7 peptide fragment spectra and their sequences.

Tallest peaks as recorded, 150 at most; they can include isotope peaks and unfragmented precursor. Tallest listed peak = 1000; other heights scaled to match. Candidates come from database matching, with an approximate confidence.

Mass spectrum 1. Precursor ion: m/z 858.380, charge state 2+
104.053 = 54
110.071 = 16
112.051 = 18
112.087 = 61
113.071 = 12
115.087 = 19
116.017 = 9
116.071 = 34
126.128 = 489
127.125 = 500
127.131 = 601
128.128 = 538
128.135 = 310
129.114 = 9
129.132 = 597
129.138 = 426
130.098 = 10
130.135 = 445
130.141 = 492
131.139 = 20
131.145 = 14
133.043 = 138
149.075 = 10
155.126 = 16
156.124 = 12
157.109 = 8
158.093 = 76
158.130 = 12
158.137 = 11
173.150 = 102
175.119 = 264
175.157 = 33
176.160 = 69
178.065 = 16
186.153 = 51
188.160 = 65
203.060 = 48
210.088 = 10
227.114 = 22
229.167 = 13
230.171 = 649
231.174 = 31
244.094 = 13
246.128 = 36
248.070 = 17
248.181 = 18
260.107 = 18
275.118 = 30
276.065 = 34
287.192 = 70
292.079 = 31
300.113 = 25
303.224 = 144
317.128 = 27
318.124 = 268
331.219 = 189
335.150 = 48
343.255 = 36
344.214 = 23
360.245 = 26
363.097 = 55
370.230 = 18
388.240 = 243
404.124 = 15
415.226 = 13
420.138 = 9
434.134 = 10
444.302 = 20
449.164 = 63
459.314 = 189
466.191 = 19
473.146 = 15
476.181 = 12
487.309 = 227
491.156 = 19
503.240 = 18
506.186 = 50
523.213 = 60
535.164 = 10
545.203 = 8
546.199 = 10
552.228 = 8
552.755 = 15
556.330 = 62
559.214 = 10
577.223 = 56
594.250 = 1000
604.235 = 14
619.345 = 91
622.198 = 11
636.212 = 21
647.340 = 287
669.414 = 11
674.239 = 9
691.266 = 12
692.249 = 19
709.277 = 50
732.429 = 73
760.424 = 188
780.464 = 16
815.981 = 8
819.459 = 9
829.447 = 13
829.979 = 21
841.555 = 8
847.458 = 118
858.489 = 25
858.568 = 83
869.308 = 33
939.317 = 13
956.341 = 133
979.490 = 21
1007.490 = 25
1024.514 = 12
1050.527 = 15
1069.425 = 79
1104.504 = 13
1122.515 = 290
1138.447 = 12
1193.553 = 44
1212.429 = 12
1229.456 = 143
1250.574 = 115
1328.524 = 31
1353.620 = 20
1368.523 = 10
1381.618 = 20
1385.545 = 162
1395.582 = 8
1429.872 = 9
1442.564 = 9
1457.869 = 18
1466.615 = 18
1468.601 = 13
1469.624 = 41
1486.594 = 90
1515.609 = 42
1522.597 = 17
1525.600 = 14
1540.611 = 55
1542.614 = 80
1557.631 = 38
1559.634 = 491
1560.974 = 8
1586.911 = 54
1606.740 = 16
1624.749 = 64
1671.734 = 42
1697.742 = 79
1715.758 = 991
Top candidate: [TMT6plex]-TGVC[Carbamidomethyl]ISC[Carbamidomethyl]DAGMC[Carbamidomethyl]R (0.99)
Formula: C63[13C]4H115N20[15N]O23S4
Calculated mass: 1714.7462 Da
Bond coverage: 12 of 12
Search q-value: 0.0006
Labelled peaks: imm. M at 104.053, imm. R-17 at 112.087, reporter at 126.128, reporter at 127.125, reporter at 127.131, reporter at 128.128, reporter at 128.135, imm. R at 129.114, reporter at 129.132, reporter at 129.138, reporter at 130.135, reporter at 130.141, reporter at 131.139, reporter at 131.145, imm. C(cam) at 133.043, y1-18 at 157.109, y1-17 at 158.093, y1 at 175.119, tag ion at 230.171, tag ion isotope at 231.174, int DAG at 244.094, int SC[Carbamidomethyl] at 248.070, int VC[Carbamidomethyl] at 260.107, int C[Carbamidomethyl]D at 276.065, int MC[Carbamidomethyl] at 292.079, a1 at 303.224, int GVC[Carbamidomethyl] at 317.128, y2-17 at 318.124, b1 at 331.219, y2 at 335.150, a2 at 360.245, int SC[Carbamidomethyl]D at 363.097, b2-18 at 370.230, b2 at 388.240, int C[Carbamidomethyl]DAG at 404.124, int AGMC[Carbamidomethyl] at 420.138, int SC[Carbamidomethyl]DA at 434.134, y3-17 at 449.164, a3 at 459.314, y3 at 466.191, int ISC[Carbamidomethyl]D at 476.181, b3 at 487.309, y4-17 at 506.186, y4 at 523.213, y5-17 at 577.223, y5 at 594.250, a4 at 619.345, b4 at 647.340, y6-18 at 691.266, y6-17 at 692.249, y6 at 709.277, a5 at 732.429, b5 at 760.424, a6 at 819.459, b6-18 at 829.447, b6 at 847.458, y7 at 869.308, y8-17 at 939.317, y8 at 956.341, a7 at 979.490, b7 at 1007.490, y9 at 1069.425, b8-18 at 1104.504, b8 at 1122.515, b9 at 1193.553, y10-17 at 1212.429, y10 at 1229.456, b10 at 1250.574, y11 at 1328.524, a11 at 1353.620, y12-17 at 1368.523, b11 at 1381.618, y12 at 1385.545, precursor at 1715.758

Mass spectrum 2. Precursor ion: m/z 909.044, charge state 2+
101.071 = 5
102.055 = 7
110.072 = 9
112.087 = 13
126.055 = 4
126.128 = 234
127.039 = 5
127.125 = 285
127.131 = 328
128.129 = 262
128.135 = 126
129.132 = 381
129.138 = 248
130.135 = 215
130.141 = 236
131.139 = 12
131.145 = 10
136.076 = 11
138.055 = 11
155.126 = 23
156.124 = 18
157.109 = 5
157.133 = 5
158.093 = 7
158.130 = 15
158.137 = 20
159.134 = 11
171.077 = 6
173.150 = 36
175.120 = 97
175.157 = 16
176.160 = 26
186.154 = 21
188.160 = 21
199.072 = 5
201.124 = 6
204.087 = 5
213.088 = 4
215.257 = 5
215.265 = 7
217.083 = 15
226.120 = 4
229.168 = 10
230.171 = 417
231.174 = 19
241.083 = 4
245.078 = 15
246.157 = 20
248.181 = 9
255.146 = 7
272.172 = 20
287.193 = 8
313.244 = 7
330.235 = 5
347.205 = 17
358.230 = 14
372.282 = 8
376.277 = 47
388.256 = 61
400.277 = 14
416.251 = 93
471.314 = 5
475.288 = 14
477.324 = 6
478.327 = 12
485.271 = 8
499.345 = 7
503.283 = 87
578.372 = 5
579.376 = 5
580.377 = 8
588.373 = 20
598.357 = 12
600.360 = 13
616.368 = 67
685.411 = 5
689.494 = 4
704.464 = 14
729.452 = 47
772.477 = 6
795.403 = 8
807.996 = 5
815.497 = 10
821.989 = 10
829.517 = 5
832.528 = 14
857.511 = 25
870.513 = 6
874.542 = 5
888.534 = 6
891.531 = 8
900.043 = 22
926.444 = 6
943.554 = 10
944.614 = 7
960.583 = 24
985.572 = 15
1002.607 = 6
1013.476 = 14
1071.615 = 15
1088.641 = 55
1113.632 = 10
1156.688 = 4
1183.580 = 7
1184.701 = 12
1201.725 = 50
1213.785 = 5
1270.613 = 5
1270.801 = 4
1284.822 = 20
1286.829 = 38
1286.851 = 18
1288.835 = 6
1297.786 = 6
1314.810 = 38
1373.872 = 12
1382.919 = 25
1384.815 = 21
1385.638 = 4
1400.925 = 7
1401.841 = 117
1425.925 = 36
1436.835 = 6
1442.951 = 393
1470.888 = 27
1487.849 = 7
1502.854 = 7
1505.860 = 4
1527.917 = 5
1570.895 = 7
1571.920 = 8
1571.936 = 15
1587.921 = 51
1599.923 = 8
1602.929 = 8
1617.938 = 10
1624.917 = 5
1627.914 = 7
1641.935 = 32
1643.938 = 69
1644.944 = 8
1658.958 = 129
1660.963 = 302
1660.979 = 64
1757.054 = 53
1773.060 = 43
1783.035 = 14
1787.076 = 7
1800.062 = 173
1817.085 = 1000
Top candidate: [TMT6plex]-WSLLQQQK[TMT6plex]TAR (0.99)
Formula: C76[13C]8H139N21[15N]2O21
Calculated mass: 1816.0725 Da
Bond coverage: 10 of 10
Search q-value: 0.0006
Labelled peaks: imm. Q at 101.071, imm. R-17 at 112.087, reporter at 126.128, reporter at 127.125, reporter at 127.131, reporter at 128.129, reporter at 128.135, reporter at 129.132, reporter at 129.138, reporter at 130.135, reporter at 130.141, reporter at 131.139, reporter at 131.145, y1-18 at 157.109, y1-17 at 158.093, y1 at 175.120, tag ion at 230.171, tag ion isotope at 231.174, y2 at 246.157, y3 at 347.205, a1 at 388.256, b1 at 416.251, a2 at 475.288, b2-18 at 485.271, b2 at 503.283, a3 at 588.373, b3-18 at 598.357, b3 at 616.368, y4 at 704.464, b4 at 729.452, y5-17 at 815.497, b10(2+) at 821.989, a5 at 829.517, y5 at 832.528, b5 at 857.511, precursor-18(2+) at 900.043, y6-17 at 943.554, y6 at 960.583, b6 at 985.572, y7-17 at 1071.615, y7 at 1088.641, b7 at 1113.632, y8-17 at 1184.701, y8 at 1201.725, y9-17 at 1297.786, y9 at 1314.810, y10-17 at 1384.815, y10 at 1401.841, b8 at 1470.888, b9 at 1571.936, precursor at 1817.085

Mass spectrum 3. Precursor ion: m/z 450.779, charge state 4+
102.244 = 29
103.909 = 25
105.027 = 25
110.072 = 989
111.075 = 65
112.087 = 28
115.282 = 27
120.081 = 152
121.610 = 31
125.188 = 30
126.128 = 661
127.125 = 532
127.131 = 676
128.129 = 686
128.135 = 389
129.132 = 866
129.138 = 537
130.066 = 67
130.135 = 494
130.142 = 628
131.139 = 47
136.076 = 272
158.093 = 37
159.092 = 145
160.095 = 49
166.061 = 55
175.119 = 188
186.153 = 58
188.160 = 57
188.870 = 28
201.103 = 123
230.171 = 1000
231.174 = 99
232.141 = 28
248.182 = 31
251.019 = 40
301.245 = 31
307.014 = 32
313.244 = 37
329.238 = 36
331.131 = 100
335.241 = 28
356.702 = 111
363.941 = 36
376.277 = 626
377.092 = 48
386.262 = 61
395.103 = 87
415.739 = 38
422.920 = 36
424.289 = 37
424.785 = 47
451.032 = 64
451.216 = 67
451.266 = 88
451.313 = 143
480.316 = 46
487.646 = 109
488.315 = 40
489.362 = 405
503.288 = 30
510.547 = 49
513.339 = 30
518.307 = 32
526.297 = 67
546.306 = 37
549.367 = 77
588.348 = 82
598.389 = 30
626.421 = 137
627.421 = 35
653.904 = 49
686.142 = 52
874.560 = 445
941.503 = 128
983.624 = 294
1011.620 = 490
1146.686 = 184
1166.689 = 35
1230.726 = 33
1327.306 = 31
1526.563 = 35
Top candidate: [TMT6plex]-VGMK[TMT6plex]HYHLK[TMT6plex] (0.99)
Formula: C75[13C]12H141N18[15N]3O17S
Calculated mass: 1799.0849 Da
Bond coverage: 7 of 8
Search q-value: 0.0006
Labelled peaks: imm. H at 110.072, imm. H isotope at 111.075, reporter at 126.128, reporter at 127.125, reporter at 127.131, reporter at 128.129, reporter at 128.135, reporter at 129.132, reporter at 129.138, reporter at 130.135, reporter at 130.142, reporter at 131.139, imm. Y at 136.076, tag ion at 230.171, tag ion isotope at 231.174, a1 at 301.245, b1 at 329.238, y1 at 376.277, b2 at 386.262, y2 at 489.362, y3 at 626.421, y3 isotope at 627.421, b4 at 874.560, a5 at 983.624, b5 at 1011.620

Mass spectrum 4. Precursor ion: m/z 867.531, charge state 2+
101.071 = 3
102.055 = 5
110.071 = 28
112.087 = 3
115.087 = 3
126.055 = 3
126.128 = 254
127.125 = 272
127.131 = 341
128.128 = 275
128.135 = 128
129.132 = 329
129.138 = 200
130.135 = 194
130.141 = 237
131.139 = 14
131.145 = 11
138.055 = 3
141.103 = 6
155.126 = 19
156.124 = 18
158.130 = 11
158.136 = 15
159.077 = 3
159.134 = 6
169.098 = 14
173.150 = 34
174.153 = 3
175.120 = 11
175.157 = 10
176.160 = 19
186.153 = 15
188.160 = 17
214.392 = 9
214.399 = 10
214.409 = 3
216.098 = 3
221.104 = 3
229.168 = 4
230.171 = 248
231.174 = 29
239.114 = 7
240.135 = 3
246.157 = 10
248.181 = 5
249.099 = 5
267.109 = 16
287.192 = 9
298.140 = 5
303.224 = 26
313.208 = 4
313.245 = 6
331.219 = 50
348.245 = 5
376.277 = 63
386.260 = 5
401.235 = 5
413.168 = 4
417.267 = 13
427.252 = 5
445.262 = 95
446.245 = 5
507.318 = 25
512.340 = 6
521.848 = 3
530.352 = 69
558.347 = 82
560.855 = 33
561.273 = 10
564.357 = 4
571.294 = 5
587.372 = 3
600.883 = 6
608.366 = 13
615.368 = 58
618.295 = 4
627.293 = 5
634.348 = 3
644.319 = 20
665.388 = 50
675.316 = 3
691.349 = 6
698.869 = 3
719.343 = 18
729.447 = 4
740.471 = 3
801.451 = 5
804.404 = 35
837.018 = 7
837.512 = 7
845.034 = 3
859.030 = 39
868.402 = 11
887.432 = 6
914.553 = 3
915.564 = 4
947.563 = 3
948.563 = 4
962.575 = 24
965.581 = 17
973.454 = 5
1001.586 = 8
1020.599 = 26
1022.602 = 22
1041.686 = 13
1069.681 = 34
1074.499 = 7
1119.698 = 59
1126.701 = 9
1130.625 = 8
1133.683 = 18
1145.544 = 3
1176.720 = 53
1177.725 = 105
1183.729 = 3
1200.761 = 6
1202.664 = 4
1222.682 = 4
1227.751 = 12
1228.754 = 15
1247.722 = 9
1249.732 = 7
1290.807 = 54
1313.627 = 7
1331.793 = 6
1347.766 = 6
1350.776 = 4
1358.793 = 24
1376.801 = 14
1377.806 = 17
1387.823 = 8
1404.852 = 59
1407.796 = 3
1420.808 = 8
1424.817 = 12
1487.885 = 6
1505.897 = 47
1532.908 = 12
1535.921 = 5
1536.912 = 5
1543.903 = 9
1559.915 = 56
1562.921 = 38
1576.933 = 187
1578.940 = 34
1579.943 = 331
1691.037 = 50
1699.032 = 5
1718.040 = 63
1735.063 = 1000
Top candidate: [TMT6plex]-TNLGPK[TMT6plex]GTMK[TMT6plex] (0.99)
Formula: C68[13C]12H139N16[15N]3O20S
Calculated mass: 1733.0478 Da
Bond coverage: 8 of 9
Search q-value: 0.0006
Labelled peaks: reporter at 126.128, reporter at 127.125, reporter at 127.131, reporter at 128.128, reporter at 128.135, reporter at 129.132, reporter at 129.138, reporter at 130.135, reporter at 130.141, reporter at 131.139, reporter at 131.145, tag ion at 230.171, tag ion isotope at 231.174, a1 at 303.224, b1 at 331.219, y1 at 376.277, a2 at 417.267, b2-18 at 427.252, b2 at 445.262, y2 at 507.318, int GPK[TMT6plex] at 512.340, a3 at 530.352, b3 at 558.347, a4 at 587.372, y3 at 608.366, b4 at 615.368, y4 at 665.388, a6 at 1041.686, b6 at 1069.681, y6 at 1119.698, b7 at 1126.701, y7 at 1176.720, b8 at 1227.751, b8 isotope at 1228.754, b9 at 1358.793

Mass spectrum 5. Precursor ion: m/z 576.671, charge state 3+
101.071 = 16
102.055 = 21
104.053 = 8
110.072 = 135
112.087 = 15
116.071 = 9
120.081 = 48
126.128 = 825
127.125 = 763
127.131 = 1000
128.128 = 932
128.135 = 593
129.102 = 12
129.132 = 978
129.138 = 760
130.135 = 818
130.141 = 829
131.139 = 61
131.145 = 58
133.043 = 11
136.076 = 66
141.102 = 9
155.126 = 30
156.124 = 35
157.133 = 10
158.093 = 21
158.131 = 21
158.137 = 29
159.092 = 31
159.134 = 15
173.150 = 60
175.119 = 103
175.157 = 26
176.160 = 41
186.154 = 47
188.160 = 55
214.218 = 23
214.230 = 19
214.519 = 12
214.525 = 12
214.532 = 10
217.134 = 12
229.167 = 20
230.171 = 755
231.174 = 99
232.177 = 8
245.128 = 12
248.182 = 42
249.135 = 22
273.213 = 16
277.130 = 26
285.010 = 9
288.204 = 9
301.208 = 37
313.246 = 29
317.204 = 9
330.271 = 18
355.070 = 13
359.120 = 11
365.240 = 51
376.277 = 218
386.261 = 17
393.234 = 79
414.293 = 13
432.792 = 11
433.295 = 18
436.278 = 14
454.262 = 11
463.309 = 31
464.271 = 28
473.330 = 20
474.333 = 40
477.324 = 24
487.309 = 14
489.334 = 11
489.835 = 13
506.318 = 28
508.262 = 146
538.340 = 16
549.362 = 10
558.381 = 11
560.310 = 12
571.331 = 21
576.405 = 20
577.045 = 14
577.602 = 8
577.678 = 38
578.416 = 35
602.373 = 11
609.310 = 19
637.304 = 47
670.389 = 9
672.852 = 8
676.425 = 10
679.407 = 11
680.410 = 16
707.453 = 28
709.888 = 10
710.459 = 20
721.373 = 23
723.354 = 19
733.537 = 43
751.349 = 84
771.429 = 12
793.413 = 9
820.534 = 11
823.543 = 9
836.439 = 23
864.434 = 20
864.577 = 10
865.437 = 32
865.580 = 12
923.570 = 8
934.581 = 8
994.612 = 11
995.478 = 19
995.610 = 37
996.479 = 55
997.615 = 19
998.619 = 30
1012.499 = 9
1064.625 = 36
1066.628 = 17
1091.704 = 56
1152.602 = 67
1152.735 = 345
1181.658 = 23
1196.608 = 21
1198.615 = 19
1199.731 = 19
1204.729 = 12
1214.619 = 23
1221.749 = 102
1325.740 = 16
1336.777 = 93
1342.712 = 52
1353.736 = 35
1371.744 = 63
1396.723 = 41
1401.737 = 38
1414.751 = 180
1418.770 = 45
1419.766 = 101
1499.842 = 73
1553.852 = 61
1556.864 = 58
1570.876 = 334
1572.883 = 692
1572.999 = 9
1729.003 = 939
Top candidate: [TMT6plex]-YDENLMK[TMT6plex]K[TMT6plex] (0.90)
Formula: C69[13C]12H133N14[15N]3O21S
Calculated mass: 1726.9896 Da
Bond coverage: 7 of 7
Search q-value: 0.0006
Labelled peaks: imm. E at 102.055, imm. M at 104.053, reporter at 126.128, reporter at 127.125, reporter at 127.131, reporter at 128.128, reporter at 128.135, reporter at 129.132, reporter at 129.138, reporter at 130.135, reporter at 130.141, reporter at 131.139, reporter at 131.145, imm. Y at 136.076, tag ion at 230.171, tag ion isotope at 231.174, tag ion 2nd isotope at 232.177, a1 at 365.240, y1 at 376.277, b1 at 393.234, y3(2+) at 432.792, y4(2+) at 489.334, y4(2+) isotope at 489.835, b2 at 508.262, a3 at 609.310, b3 at 637.304, a4 at 723.354, y2 at 733.537, b4 at 751.349, a5 at 836.439, b5 at 864.434, y3 at 864.577, b6 at 995.478, y5 at 1091.704

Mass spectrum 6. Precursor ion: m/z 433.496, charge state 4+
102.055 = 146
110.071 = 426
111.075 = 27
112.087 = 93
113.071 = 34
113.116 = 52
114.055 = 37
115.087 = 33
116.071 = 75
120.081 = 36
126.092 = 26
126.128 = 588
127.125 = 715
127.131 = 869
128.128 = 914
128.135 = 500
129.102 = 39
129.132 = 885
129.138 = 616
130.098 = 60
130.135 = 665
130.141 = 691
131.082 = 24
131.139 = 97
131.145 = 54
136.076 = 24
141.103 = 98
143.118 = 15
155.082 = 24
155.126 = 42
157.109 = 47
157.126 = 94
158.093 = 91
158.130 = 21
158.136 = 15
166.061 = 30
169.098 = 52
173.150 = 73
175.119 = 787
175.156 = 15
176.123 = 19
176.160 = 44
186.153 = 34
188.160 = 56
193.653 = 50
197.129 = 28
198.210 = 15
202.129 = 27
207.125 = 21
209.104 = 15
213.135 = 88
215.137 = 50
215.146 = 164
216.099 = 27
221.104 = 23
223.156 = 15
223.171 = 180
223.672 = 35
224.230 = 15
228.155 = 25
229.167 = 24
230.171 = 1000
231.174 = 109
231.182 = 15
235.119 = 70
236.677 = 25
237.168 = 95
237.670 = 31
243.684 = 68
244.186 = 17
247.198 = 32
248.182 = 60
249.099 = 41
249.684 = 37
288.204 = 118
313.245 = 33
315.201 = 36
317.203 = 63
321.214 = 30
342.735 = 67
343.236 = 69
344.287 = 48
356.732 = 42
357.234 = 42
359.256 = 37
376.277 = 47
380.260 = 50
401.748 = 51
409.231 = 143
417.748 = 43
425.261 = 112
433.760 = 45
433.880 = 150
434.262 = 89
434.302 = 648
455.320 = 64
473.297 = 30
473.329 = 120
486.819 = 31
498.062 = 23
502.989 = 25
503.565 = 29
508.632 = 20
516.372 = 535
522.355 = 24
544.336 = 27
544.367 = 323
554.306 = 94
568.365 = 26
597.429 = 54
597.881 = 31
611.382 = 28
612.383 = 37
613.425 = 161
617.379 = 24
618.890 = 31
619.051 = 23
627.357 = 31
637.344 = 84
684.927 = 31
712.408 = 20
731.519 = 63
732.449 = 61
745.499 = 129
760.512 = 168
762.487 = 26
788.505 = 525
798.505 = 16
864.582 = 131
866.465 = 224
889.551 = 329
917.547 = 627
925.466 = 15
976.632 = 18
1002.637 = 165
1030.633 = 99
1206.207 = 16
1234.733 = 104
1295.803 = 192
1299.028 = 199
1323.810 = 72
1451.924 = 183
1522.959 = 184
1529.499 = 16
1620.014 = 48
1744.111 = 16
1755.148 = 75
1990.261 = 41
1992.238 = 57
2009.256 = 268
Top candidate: [TMT6plex]-SNK[TMT6plex]EIM[Oxidation]EHIR (0.99)
Formula: C68[13C]8H129N19[15N]2O22S
Calculated mass: 1729.9551 Da
Bond coverage: 8 of 9
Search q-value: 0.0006
Labelled peaks: imm. E at 102.055, imm. H at 110.071, imm. H isotope at 111.075, imm. R-17 at 112.087, reporter at 126.128, reporter at 127.125, reporter at 127.131, reporter at 128.128, reporter at 128.135, reporter at 129.132, reporter at 129.138, reporter at 130.135, reporter at 130.141, reporter at 131.139, reporter at 131.145, y1-18 at 157.109, y1-17 at 158.093, y1 at 175.119, y1 isotope at 176.123, y3(2+) at 213.135, tag ion at 230.171, tag ion isotope at 231.174, y2 at 288.204, b1 at 317.203, y3 at 425.261, y4 at 554.306, y5-64 at 637.344, a3 at 760.512, b3 at 788.505, a4 at 889.551, b4 at 917.547, y7-18 at 925.466, a5 at 1002.637, b5 at 1030.633

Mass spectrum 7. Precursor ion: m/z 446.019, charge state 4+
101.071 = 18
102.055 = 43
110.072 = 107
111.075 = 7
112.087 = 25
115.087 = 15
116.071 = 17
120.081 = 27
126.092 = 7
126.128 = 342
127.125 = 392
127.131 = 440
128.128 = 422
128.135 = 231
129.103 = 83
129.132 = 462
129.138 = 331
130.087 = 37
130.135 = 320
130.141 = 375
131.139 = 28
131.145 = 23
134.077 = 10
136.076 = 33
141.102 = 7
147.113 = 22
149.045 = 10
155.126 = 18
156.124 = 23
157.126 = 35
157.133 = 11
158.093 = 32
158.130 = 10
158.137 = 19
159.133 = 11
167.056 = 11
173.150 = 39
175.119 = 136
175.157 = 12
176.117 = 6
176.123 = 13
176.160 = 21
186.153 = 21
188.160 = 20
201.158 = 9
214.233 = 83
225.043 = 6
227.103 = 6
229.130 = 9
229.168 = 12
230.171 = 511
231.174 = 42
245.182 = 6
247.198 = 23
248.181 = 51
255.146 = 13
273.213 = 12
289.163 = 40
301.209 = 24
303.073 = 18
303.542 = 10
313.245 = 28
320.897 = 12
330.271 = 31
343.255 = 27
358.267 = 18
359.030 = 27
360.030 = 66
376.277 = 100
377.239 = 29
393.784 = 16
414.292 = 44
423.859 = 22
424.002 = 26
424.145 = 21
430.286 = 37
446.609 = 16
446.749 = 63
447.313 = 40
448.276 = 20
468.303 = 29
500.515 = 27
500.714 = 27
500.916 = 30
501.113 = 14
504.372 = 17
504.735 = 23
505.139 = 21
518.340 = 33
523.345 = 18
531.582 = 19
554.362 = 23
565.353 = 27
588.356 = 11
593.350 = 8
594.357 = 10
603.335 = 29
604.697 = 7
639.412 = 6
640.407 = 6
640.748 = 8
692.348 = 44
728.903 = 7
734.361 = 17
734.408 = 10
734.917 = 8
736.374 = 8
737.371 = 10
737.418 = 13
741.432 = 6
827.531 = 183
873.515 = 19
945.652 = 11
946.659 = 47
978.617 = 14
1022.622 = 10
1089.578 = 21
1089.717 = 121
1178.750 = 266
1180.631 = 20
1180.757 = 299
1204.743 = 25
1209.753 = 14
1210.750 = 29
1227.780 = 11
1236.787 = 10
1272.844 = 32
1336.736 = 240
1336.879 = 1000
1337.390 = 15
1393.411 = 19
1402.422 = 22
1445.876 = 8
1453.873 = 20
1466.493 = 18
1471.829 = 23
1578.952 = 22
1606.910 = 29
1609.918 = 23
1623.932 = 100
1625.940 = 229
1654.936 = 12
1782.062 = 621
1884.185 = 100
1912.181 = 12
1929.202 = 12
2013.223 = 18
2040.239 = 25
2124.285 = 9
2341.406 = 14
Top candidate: [TMT6plex]-AFEDEK[TMT6plex]K[TMT6plex]AR (0.90)
Formula: C71[13C]12H136N17[15N]3O22
Calculated mass: 1780.0452 Da
Bond coverage: 6 of 8
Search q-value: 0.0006
Labelled peaks: imm. E at 102.055, imm. R-17 at 112.087, imm. F at 120.081, reporter at 126.128, reporter at 127.125, reporter at 127.131, reporter at 128.128, reporter at 128.135, reporter at 129.132, reporter at 129.138, reporter at 130.135, reporter at 130.141, reporter at 131.139, reporter at 131.145, y1-17 at 158.093, y1 at 175.119, y1 isotope at 176.123, y2-17 at 229.130, tag ion at 230.171, tag ion isotope at 231.174, a1 at 273.213, b1 at 301.209, y4(3+) at 320.897, b2 at 448.276, y6-17(2+) at 594.357, b4 at 692.348, y5 at 1089.717, y6 at 1204.743

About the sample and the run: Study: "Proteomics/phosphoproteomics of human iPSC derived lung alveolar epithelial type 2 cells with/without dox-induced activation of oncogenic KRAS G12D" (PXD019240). The sample was sourced from Homo sapiens. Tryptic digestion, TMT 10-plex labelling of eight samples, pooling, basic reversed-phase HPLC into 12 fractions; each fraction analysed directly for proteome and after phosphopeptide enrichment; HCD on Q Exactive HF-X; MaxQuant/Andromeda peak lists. The sample was digested using trypsin. Acquisition was done on Q Exactive HF-X. Fragment m/z values are singly charged equivalents where a charge could be assigned, and as recorded otherwise.